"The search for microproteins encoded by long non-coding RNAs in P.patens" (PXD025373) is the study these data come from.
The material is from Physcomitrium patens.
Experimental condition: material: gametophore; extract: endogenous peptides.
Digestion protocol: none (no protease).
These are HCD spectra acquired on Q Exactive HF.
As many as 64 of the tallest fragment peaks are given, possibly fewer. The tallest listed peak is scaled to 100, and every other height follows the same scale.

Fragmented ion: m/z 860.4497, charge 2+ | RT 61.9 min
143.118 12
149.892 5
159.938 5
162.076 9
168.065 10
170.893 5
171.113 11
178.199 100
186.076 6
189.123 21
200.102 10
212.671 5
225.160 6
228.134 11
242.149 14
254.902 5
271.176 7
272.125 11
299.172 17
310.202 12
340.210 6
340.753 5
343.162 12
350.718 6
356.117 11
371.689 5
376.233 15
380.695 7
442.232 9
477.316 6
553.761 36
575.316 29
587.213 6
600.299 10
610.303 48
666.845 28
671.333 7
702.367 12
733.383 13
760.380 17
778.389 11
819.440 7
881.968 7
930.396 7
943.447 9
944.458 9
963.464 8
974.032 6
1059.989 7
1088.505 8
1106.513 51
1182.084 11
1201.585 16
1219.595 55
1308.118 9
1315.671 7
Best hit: AVGDVSAAGTNYLIAGAVA
ID confidence: 99%
Calculated monoisotopic mass: 1718.8839 Da
Protein match: CR-type domain-containing protein (LOC112290664, A0A2K1JL20)
Protein positions: 52-70
Stretches of unproven order: A1-V2, S6-A7, G9-N11, I14-A17, V18-A19
Fragment ions:
143.118 12 a(2)+
149.892 5 unknown
159.938 5 unknown
162.076 9 unknown
168.065 10 unknown
170.893 5 unknown
171.113 11 b(2)+
178.199 100 unknown
186.076 6 unknown
189.123 21 y(2)+
200.102 10 int AAG
212.671 5 unknown
225.160 6 unknown
228.134 11 b(3)+
242.149 14 y(3)-H2O+
254.902 5 unknown
271.176 7 unknown
272.125 11 int VGD
299.172 17 y(4)-H2O+
310.202 12 unknown
340.210 6 unknown
340.753 5 unknown
343.162 12 b(4)+
350.718 6 unknown
356.117 11 unknown
371.689 5 unknown
376.233 15 unknown
380.695 7 unknown
442.232 9 b(5)+
477.316 6 unknown
553.761 36 unknown
575.316 29 unknown
587.213 6 unknown
600.299 10 b(7)+
610.303 48 unknown
666.845 28 unknown
671.333 7 b(8)+
702.367 12 unknown
733.383 13 unknown
760.380 17 unknown
778.389 11 unknown
819.440 7 unknown
881.968 7 unknown
930.396 7 unknown
943.447 9 b(11)+
944.458 9 b(11)+ M+1
963.464 8 unknown
974.032 6 unknown
1059.989 7 unknown
1088.505 8 b(12)-H2O+
1106.513 51 b(12)+
1182.084 11 unknown
1201.585 16 b(13)-H2O+
1219.595 55 b(13)+
1308.118 9 unknown
1315.671 7 unknown